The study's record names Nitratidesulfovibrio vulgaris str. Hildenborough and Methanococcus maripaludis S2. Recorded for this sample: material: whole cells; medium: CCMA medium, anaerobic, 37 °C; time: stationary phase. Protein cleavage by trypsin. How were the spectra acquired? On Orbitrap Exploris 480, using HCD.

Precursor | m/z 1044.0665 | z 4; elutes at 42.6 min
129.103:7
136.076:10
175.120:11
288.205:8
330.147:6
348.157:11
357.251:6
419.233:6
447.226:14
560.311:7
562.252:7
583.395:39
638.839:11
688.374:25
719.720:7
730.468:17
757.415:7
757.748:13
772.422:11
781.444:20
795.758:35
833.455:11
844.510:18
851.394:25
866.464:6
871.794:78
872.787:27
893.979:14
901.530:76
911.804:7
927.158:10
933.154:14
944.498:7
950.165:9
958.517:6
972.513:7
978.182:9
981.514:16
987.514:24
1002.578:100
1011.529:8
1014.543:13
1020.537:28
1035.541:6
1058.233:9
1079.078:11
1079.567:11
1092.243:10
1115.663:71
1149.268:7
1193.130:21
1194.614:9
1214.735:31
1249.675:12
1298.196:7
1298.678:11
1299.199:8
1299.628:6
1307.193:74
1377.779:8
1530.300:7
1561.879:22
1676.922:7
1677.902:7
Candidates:
#1 RYESSIDGLVRVPAKDQLELNIDPSYVITGNFPVVIR, probability 0.99
Modified residues: none; Monoisotopic mass: 4172.2270 Da; Matched intensity: 60%; Observed mass: 4172.237 Da; Residues whose order the peaks leave open: R1-D7, G8-R11, P13-A14, K15-D16, Q17-L18, N21-I22, P24-Y26, P33-V35
Identified fragments:
129.103:7 <unassigned>
136.076:10 <imm(Y)>
175.120:11 <y_1>
288.205:8 <y_2>
330.147:6 <int PSY-H2O>
348.157:11 <int PSY>
357.251:6 <unassigned>
419.233:6 <unassigned>
447.226:14 <int PSYV>
560.311:7 <int PSYVI>
562.252:7 <unassigned>
583.395:39 <y_5>
638.839:11 <b_11 2+>
688.374:25 <b_12 2+>
719.720:7 <b_19 3+>
730.468:17 <y_6>
757.415:7 <b_20 3+>
757.748:13 <b_20 3+ 13C>
772.422:11 <b_14 2+>
781.444:20 <y_14 2+>
795.758:35 <unassigned>
833.455:11 <unassigned>
844.510:18 <y_7>
851.394:25 <b_7>
866.464:6 <unassigned>
871.794:78 <unassigned>
872.787:27 <unassigned>
893.979:14 <b_16 2+>
901.530:76 <y_8>
911.804:7 <unassigned>
927.158:10 <unassigned>
933.154:14 <unassigned>
944.498:7 <unassigned>
950.165:9 <unassigned>
958.517:6 <unassigned>
972.513:7 <unassigned>
978.182:9 <unassigned>
981.514:16 <unassigned>
987.514:24 <unassigned>
1002.578:100 <y_9>
1011.529:8 <unassigned>
1014.543:13 <b_18 2+>
1020.537:28 <unassigned>
1035.541:6 <unassigned>
1058.233:9 <unassigned>
1079.078:11 <b_19 2+>
1079.567:11 <unassigned>
1092.243:10 <unassigned>
1115.663:71 <y_10>
1149.268:7 <unassigned>
1193.130:21 <unassigned>
1194.614:9 <unassigned>
1214.735:31 <y_11>
1249.675:12 <unassigned>
1298.196:7 <b_23-NH3 2+>
1298.678:11 <unassigned>
1299.199:8 <unassigned>
1299.628:6 <unassigned>
1307.193:74 <y_23-NH3 2+>
1377.779:8 <unassigned>
1530.300:7 <unassigned>
1561.879:22 <y_14>
1676.922:7 <y_15>
1677.902:7 <unassigned>